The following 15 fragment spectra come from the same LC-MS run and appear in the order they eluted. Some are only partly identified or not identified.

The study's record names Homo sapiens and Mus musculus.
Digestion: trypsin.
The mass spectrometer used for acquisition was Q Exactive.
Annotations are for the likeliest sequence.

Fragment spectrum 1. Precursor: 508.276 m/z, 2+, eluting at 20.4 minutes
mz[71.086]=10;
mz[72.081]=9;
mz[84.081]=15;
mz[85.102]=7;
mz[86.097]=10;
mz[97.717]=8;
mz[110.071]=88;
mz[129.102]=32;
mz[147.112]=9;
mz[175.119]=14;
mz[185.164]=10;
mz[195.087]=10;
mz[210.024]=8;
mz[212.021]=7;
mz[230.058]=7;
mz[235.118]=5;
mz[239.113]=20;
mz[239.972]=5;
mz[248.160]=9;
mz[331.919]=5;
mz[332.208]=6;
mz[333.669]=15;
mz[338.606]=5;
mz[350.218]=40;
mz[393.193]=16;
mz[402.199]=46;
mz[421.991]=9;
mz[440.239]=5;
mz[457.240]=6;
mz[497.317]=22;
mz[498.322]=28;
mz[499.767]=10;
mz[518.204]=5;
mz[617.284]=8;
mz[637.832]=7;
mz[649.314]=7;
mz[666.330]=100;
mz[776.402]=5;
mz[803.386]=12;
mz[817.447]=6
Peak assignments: imm V at 72.081, imm L/I at 86.097, imm H at 110.071, y1 at 175.119, a2 at 185.164, internal HP at 235.118, b3-H2O at 332.208, y5(2+) at 333.669, b3 at 350.218, y6-H2O(2+) at 393.193, y6(2+) at 402.199, y3 at 440.239, y5 at 666.330, y6 at 803.386
First choice: VLHPEQHR, weak

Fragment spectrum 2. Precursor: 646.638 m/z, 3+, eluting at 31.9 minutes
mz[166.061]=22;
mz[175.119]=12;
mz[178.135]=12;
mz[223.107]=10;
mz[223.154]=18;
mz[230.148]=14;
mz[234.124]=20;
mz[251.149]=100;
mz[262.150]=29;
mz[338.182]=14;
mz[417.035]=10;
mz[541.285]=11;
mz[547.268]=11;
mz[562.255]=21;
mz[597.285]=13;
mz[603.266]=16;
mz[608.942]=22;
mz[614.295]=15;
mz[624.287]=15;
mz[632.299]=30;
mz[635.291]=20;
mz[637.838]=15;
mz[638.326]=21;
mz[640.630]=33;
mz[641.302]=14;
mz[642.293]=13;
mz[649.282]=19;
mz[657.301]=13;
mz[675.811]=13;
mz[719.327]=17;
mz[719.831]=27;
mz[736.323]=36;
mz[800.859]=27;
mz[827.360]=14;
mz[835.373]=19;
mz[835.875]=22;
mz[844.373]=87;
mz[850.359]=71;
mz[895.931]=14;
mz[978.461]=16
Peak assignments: y1 at 175.119, a2 at 223.154, internal TK at 230.148, b2 at 251.149, y2 at 262.150, b3 at 338.182, y6 at 562.255, y18(3+) at 608.942, y13(2+) at 632.299, precursor-H2O(3+) at 640.630, y7 at 649.282, b6-H2O at 657.301, y14(2+) at 675.811, y15(2+) at 719.327, y15(2+)+i at 719.831, y8 at 736.323, y16(2+) at 800.859, y17-H2O(2+) at 835.373, y17-NH3(2+) at 835.875, y17(2+) at 844.373, y9 at 850.359, y10 at 978.461
First choice: LHSYSSPSTKNSSGGGESR, very strong

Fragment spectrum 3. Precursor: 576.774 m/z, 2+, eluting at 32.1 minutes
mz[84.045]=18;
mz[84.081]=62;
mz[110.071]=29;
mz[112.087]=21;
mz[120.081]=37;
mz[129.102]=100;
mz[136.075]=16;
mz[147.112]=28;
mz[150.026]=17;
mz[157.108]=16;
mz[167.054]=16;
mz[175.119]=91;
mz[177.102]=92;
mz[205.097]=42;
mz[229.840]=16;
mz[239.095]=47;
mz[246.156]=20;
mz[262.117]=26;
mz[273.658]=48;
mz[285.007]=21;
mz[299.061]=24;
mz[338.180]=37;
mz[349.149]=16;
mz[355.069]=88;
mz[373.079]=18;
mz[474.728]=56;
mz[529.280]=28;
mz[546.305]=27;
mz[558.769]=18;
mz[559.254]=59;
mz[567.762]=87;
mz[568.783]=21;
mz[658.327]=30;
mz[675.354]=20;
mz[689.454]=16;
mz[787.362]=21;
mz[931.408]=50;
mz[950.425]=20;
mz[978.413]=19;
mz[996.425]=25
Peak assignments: imm E-H2O at 84.045, imm R-NH3 at 112.087, imm F at 120.081, y1-H2O at 157.108, y1 at 175.119, a2 at 177.102, b2 at 205.097, y2 at 246.156, b3 at 262.117, y5(2+) at 273.658, y6(2+) at 338.180, b4 at 349.149, y9(2+) at 474.728, y5-NH3 at 529.280, y5 at 546.305, precursor-H2O(2+) at 567.762, y6-NH3 at 658.327, y6 at 675.354, y7-NH3 at 787.362
First choice: GFGSEEGSRAR, very strong

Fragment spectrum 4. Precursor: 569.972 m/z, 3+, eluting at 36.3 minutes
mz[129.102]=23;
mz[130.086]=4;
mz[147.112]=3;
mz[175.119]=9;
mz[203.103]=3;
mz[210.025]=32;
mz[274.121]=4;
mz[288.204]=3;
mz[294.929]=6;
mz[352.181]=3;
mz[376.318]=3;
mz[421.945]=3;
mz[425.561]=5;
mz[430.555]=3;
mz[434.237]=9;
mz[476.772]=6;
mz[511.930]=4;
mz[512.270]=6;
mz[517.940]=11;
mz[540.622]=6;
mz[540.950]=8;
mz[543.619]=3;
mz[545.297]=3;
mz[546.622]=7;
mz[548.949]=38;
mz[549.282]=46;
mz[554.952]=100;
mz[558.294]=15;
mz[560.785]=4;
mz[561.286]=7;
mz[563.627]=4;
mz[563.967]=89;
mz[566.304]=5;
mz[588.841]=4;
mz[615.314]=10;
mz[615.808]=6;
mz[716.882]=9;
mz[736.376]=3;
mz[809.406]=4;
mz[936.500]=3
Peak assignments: none made
First choice: unassigned

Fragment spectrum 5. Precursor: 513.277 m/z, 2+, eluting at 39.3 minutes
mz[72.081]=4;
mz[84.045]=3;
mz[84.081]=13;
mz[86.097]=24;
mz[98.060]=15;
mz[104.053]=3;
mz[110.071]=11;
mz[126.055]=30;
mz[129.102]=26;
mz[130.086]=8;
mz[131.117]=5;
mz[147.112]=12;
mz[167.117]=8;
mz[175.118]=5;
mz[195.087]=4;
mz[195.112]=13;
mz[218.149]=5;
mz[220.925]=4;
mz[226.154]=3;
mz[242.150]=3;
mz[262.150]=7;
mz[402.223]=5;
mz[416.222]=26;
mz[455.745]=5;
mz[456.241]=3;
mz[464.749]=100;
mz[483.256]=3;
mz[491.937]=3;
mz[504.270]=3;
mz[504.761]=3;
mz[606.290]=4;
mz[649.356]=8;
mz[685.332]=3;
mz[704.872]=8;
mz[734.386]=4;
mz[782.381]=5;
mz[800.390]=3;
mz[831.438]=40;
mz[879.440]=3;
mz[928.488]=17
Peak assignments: none made
First choice: unidentified

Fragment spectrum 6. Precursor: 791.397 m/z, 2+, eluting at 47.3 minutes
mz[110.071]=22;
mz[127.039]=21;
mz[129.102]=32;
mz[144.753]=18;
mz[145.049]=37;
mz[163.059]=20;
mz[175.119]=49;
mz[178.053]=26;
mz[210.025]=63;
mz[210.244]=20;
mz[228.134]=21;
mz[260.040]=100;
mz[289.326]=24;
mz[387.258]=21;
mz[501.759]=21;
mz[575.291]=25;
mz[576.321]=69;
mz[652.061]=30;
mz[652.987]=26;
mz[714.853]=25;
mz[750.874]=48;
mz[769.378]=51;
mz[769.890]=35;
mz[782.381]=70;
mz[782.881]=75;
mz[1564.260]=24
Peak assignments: none made
First choice: unidentified

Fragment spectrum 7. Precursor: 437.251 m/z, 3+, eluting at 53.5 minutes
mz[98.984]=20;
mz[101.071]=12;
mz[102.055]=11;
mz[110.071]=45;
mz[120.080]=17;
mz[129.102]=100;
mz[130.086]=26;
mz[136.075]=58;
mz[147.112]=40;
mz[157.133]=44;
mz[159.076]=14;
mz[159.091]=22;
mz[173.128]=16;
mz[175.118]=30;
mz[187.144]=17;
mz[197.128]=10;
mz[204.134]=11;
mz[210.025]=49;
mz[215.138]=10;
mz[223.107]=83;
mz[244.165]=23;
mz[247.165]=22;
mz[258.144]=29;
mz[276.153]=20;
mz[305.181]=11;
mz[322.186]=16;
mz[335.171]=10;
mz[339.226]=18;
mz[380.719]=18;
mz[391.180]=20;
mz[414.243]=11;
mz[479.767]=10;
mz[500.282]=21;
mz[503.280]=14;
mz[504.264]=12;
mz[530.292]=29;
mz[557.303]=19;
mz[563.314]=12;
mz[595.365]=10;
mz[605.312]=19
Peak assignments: imm E at 102.055, imm H at 110.071, y1-H2O at 129.102, y1-NH3 at 130.086, y1 at 147.112, a2 at 157.133, y2-H2O at 258.144, y2 at 276.153, b3 at 322.186, y3 at 391.180, y4 at 504.264, y10(2+) at 563.314, y5 at 605.312
First choice: ALHKAALTIDEK, strong

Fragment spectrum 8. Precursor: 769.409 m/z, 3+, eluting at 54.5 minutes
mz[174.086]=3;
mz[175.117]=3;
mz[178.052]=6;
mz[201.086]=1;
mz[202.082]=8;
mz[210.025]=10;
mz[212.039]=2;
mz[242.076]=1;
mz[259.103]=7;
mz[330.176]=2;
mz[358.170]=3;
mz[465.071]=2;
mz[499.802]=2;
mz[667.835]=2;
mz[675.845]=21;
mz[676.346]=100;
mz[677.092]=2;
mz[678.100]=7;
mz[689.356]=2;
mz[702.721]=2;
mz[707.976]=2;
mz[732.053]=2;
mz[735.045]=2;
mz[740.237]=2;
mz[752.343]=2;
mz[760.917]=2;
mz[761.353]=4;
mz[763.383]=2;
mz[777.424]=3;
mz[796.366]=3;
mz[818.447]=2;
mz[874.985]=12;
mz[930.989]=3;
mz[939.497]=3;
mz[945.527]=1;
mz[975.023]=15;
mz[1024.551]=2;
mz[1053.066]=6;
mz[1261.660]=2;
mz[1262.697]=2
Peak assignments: a2 at 174.086, y1 at 175.117, b2 at 202.082, b3-NH3 at 242.076, b3 at 259.103, a4 at 330.176, b4 at 358.170, y6 at 689.356, y15(2+) at 874.985, y16(2+) at 939.497, y17(2+) at 975.023, y18(2+) at 1024.551, y19(2+) at 1053.066
First choice: NSGVAEPVYKTSQKKENLSAR, strong

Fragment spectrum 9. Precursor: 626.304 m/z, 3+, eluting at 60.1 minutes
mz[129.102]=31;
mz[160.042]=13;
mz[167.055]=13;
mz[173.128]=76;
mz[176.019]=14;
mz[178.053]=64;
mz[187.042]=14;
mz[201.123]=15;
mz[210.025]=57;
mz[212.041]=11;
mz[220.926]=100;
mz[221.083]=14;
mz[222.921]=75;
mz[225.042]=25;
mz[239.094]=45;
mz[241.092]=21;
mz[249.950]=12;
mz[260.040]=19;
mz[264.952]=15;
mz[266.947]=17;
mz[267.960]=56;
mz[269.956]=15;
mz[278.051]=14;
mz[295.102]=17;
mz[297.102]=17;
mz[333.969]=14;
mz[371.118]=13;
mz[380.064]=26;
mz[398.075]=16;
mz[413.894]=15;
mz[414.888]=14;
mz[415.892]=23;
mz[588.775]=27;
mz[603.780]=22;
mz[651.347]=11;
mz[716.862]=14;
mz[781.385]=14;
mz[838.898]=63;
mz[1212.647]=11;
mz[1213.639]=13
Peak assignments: y1-H2O at 129.102, a2 at 173.128, b2 at 201.123, y10(2+) at 651.347, y11(2+) at 716.862, y12(2+) at 781.385, y13(2+) at 838.898
First choice: SLDEMEKQQREQVEK, moderate

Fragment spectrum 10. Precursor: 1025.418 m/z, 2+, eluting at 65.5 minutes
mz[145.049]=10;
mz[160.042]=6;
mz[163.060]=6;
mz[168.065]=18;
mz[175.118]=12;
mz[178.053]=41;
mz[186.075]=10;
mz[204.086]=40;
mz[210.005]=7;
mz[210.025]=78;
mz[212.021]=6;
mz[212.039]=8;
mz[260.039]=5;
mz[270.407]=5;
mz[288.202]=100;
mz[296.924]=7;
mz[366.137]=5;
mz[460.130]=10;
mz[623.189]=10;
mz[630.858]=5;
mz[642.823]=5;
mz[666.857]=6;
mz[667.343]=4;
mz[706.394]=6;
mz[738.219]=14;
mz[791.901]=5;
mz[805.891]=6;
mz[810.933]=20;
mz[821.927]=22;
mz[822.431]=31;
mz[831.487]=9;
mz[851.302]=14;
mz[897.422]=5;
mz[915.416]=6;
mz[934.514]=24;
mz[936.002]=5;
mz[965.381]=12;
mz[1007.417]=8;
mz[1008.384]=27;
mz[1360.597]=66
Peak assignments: none made
First choice: unassigned

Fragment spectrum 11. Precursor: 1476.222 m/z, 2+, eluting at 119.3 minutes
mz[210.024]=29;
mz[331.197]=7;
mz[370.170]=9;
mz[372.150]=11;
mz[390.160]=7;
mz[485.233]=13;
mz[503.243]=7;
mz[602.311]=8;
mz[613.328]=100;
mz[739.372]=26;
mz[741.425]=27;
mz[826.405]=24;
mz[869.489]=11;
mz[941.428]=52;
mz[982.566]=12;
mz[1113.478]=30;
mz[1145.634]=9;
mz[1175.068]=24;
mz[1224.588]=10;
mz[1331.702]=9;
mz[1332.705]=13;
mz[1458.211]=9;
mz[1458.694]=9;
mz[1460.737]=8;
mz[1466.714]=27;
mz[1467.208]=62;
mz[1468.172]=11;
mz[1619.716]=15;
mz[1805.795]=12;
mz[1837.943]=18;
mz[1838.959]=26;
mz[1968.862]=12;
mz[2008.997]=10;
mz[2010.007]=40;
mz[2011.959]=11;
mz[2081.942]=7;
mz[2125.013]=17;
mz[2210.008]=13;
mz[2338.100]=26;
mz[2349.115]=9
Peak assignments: none made
First choice: unknown

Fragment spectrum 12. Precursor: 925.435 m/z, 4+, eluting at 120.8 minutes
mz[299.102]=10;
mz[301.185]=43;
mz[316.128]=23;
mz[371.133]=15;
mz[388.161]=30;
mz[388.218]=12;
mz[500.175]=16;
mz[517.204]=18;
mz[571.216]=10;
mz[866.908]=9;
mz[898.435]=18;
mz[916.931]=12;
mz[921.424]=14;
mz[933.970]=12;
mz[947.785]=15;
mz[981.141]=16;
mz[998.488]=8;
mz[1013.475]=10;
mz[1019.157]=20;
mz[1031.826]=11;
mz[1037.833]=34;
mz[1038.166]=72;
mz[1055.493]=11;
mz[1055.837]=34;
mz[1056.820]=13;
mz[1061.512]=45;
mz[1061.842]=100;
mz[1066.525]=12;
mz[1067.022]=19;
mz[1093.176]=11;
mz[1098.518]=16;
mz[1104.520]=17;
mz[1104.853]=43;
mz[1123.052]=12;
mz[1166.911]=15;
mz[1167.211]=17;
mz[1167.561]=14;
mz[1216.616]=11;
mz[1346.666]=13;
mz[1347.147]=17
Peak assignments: y3 at 301.185, b3-NH3 at 371.133, b3 at 388.161, y4 at 388.218, b4-NH3 at 500.175, b4 at 517.204, b5-NH3 at 571.216, y28(3+) at 1037.833, y28(3+)+i at 1038.166, y29(3+) at 1061.512, y29(3+)+i at 1061.842, y19(2+) at 1066.525, y19(2+)+i at 1067.022, b29(3+) at 1104.520, b29(3+)+i at 1104.853, y20(2+) at 1123.052, y24(2+) at 1346.666
First choice: SNWEAGNTFTC[+57.0215]SVLHEGLHNHHTEKSLSHSPGK, strong

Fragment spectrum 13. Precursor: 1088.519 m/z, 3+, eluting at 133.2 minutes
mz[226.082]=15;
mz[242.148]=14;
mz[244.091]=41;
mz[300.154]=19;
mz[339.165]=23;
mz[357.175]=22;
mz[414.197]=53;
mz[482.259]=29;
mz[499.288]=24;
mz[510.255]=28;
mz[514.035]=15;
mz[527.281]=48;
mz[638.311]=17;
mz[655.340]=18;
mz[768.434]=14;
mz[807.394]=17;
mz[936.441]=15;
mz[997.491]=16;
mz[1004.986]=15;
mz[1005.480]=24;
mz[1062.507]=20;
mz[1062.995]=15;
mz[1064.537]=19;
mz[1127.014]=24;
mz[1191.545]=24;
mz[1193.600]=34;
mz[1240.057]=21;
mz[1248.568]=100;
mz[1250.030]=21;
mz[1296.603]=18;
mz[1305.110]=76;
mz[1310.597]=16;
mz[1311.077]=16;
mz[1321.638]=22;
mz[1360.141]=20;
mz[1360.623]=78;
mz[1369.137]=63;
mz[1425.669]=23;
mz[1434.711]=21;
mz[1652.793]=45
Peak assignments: internal EN-H2O at 226.082, internal IQ at 242.148, internal EN at 244.091, b3 at 300.154, y3-H2O at 357.175, b4 at 414.197, a5 at 499.288, b5-NH3 at 510.255, b5 at 527.281, b6-NH3 at 638.311, b6 at 655.340, b7 at 768.434, y6 at 807.394, y7 at 936.441, y16(2+) at 1004.986, y16(2+)+i at 1005.480, y17(2+) at 1062.507, y8 at 1064.537, y18(2+) at 1127.014, y19(2+) at 1191.545, y9 at 1193.600, y20-NH3(2+) at 1240.057, y20(2+) at 1248.568, y21-NH3(2+) at 1296.603, y21(2+) at 1305.110, y10 at 1321.638, y22-H2O(2+) at 1360.141, y22-NH3(2+) at 1360.623, y22(2+) at 1369.137, y23(2+) at 1425.669, y11 at 1434.711, y13 at 1652.793
First choice: AVENIQINEEDNEISMLQEKEREFQEV, very strong

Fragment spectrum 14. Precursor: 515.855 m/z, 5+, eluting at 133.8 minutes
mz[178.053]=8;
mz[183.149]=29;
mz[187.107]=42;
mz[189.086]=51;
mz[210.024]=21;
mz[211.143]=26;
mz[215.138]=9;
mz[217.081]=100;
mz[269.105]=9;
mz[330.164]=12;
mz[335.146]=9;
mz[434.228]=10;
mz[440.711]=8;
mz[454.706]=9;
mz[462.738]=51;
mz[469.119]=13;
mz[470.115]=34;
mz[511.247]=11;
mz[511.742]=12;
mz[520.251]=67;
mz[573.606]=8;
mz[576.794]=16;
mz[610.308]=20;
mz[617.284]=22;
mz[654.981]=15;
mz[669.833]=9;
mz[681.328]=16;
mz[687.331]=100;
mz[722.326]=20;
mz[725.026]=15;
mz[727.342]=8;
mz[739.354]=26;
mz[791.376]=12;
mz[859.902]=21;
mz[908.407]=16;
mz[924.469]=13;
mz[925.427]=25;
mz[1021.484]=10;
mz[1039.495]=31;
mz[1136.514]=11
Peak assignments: none made
First choice: unidentified

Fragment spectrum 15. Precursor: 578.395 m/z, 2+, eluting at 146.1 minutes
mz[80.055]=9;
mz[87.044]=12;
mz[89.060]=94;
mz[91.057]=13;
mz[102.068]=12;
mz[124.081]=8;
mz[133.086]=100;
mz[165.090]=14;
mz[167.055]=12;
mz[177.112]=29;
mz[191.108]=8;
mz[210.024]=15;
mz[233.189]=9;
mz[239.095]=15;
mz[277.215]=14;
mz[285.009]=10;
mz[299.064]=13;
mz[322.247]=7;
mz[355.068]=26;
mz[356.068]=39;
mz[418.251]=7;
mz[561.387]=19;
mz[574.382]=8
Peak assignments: y5 at 574.382
First choice: LKNLLKTVVK, weak